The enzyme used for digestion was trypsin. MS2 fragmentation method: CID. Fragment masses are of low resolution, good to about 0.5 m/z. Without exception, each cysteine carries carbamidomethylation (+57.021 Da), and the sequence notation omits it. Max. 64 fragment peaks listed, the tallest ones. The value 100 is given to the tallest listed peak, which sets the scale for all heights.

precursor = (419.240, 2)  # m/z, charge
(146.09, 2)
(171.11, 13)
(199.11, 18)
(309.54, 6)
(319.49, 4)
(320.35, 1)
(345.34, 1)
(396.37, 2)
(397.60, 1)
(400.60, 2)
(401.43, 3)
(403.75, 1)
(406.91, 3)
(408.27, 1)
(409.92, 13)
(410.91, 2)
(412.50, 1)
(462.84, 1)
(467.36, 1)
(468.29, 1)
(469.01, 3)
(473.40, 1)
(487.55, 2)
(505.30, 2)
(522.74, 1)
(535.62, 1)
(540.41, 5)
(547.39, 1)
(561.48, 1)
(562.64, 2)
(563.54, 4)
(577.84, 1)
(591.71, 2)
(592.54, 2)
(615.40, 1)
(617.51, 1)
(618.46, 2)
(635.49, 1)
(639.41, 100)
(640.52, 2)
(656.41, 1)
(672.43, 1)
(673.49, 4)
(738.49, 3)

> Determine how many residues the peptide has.
A total of 7 residues.

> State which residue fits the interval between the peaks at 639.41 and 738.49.
Peak-to-peak difference 99.08; matches valine (V), residue mass 99.07.

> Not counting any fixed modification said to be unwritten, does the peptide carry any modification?
Nope.

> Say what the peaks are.
  540.41 y4
  639.41 y5
  738.49 y6
  199.11 b2
  673.49 b6-H2O
  171.11 a2
  409.92 prec-H2O²⁺
  640.52 y5+i

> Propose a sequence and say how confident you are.
VVVETYK (prob. 0.95)

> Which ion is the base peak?
m/z 639.41: y5, the last 5 residues (VETYK), charge 1+.

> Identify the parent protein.
Small ribosomal subunit protein uS17 (rpsQ, P12874), residues 25 to 31.

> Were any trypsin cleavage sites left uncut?
Missed sites: 0.

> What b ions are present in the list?
b2.